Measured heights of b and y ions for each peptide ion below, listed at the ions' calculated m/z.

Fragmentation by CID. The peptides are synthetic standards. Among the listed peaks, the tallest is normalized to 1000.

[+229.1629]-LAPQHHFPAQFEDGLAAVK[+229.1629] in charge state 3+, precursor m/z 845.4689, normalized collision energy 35
{343.254, 148} (b1); {365.755, 37} (y5++); {376.276, 519} (y1); {414.291, 185} (b2); {457.264, 370} (b6++); {475.344, 296} (y2); {511.344, 74} (b3); {530.798, 593} (b7++); {546.381, 333} (y3); {579.325, 74} (b8++);
{589.835, 111} (y9++); {614.843, 111} (b9++); {617.418, 519} (y4); {639.403, 222} (b4); {653.864, 111} (y10++); {678.872, 222} (b10++); {689.382, 185} (y11++); {730.502, 148} (y5); {737.909, 370} (y12++); {752.407, 185} (b11++);
{776.462, 556} (b5); {787.524, 629} (y6); {811.443, 778} (y13++); {816.928, 1000} (b12++); {874.441, 704} (b13++); {879.972, 185} (y14++); {902.551, 296} (y7); {913.521, 259} (b6); {948.502, 74} (y15++); {959.494, 629} (b15++);
{995.013, 519} (b16++); {1030.531, 481} (b17++); {1031.593, 222} (y8); {1060.589, 556} (b7); {1080.065, 333} (b18++); {1096.576, 148} (y18++); {1157.642, 74} (b8); {1178.662, 185} (y9); {1306.720, 74} (y10); {1474.810, 370} (y12);
{1621.879, 37} (y13)

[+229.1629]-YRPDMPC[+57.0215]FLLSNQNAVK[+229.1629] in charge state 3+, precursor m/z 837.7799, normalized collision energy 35
{275.171, 10} (b2++); {376.276, 480} (y1); {381.211, 410} (b4++); {393.234, 30} (b1); {446.731, 90} (b5++); {451.766, 10} (y6++); {475.344, 360} (y2); {546.381, 320} (y3); {549.335, 50} (b2); {575.273, 100} (b7++);
{608.367, 10} (y9++); {646.387, 20} (b3); {648.807, 410} (b8++); {660.424, 390} (y4); {705.349, 1000} (b9++); {761.414, 890} (b4); {788.483, 110} (y5); {805.407, 310} (b11++); {810.443, 130} (y12++); {862.429, 250} (b12++);
{875.963, 100} (y13++); {892.455, 170} (b5); {902.526, 190} (y6); {926.458, 460} (b13++); {982.003, 50} (y15++); {983.479, 440} (b14++); {989.508, 440} (b6); {1018.998, 190} (b15++); {1060.053, 230} (y16++); {1068.532, 300} (b16++);
{1102.642, 170} (y8); {1149.538, 30} (b7); {1215.726, 50} (y9); {1296.607, 60} (b8); {1409.691, 80} (b9); {1522.775, 90} (b10); {1609.807, 30} (b11); {1619.878, 30} (y12); {1723.850, 10} (b12); {1750.918, 70} (y13)

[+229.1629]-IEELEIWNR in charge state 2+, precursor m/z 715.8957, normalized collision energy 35
{289.162, 10} (y2); {343.254, 160} (b1); {472.297, 250} (b2); {475.241, 80} (y3); {588.325, 630} (y4); {601.339, 490} (b3); {830.452, 330} (y6); {843.466, 1000} (b5); {956.550, 600} (b6); {959.495, 260} (y7);
{1088.537, 400} (y8); {1142.630, 100} (b7); {1256.672, 160} (b8)

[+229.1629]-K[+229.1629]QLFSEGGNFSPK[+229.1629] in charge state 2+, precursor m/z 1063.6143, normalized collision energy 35
{376.276, 190} (y1); {473.328, 1000} (y2); {560.361, 240} (y3); {587.428, 300} (b1); {596.361, 40} (b6++); {624.871, 20} (b7++); {653.382, 30} (b8++); {706.375, 10} (y11++); {707.429, 130} (y4); {710.403, 170} (b9++);
{715.487, 320} (b2); {770.404, 30} (y12++); {783.938, 70} (b10++); {821.472, 80} (y5); {827.454, 150} (b11++); {828.571, 300} (b3); {875.980, 30} (b12++); {878.493, 90} (y6); {935.515, 540} (y7); {975.639, 470} (b4);
{1064.557, 20} (y8); {1151.589, 300} (y9); {1191.714, 500} (b6); {1248.735, 100} (b7); {1298.658, 240} (y10); {1305.757, 90} (b8); {1411.742, 150} (y11); {1419.800, 270} (b9); {1539.800, 190} (y12); {1566.868, 290} (b10);
{1653.900, 510} (b11); {1750.953, 20} (b12)